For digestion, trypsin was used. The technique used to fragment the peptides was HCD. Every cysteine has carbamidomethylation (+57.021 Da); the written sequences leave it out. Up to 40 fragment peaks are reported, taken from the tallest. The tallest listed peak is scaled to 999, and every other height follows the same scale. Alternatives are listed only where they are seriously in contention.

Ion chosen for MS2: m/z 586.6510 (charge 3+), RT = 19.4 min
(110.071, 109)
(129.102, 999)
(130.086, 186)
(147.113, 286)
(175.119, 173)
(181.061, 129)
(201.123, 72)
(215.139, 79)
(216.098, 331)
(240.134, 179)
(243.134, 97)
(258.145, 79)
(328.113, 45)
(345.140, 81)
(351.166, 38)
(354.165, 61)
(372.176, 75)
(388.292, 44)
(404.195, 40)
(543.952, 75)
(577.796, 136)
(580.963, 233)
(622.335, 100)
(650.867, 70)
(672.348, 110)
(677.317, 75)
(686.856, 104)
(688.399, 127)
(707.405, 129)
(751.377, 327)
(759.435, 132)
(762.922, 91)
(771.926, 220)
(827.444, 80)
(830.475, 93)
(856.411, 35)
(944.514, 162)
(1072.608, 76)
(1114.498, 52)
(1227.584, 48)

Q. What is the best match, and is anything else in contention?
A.
1. SQELEVKNAAANDKLK - 99%

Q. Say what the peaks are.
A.
- 129.10: y1-H2O
- 130.09: y1-NH3
- 147.11: y1
- 216.10: b2
- 328.11: b3-NH3
- 345.14: b3
- 354.17: internal-ELE-H2O
- 372.18: internal-ELE
- 388.29: y3
- 650.87: y12^2+
- 677.32: b13-NH3^2+
- 688.40: y6
- 707.41: y13^2+
- 759.44: y7
- 762.92: y14-H2O^2+
- 771.93: y14^2+
- 827.44: y15-NH3^2+
- 830.48: y8
- 944.51: y9
- 1072.61: y10

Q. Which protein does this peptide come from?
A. Cytoplasmic dynein 1 heavy chain 1 (DYNC1H1, Q14204), residues 3226 to 3241.

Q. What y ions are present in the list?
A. y1, y3, y6, y7, y8, y9, y10, y12, y13 and y14.

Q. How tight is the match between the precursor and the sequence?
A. The calculated m/z equals 586.6513; accordingly, the error equals -0.4 ppm.